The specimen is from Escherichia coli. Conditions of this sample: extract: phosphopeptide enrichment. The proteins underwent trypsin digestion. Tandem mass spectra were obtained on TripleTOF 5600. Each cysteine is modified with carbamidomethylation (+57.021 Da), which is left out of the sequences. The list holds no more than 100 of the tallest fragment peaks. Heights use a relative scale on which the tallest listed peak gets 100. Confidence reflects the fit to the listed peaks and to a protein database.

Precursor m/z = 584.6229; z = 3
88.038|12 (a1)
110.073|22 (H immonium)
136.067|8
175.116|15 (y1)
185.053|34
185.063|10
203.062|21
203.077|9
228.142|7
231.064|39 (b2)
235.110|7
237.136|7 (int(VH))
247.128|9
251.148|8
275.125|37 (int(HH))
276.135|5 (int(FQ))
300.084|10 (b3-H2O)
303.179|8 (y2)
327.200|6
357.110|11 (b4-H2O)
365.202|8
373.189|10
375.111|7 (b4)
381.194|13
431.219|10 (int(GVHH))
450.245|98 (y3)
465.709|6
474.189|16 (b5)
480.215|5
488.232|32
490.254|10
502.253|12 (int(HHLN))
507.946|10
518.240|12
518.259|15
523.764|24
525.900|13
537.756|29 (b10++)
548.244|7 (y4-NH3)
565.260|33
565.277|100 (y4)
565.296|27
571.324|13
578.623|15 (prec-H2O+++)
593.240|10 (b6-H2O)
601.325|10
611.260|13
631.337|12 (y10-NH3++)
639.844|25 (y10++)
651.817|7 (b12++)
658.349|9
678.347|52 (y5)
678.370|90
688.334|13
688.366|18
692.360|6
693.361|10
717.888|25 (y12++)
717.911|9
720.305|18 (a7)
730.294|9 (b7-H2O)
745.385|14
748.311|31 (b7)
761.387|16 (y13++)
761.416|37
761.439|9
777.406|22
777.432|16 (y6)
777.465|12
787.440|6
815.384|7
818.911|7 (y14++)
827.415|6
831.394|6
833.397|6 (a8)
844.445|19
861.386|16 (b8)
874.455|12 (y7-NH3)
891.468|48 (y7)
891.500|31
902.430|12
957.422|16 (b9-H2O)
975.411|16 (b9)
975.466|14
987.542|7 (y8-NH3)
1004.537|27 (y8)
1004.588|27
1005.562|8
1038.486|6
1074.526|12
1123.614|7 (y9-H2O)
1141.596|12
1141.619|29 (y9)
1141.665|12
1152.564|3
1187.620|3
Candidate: DDSGVHHLNVLDFQR
Probability correct: 99%
Not ruled out: none found
Modified residues: none; Monoisotopic mass: 1750.8387 Da; Precursor error: +4.7 ppm; Bonds covered: 14 of 14; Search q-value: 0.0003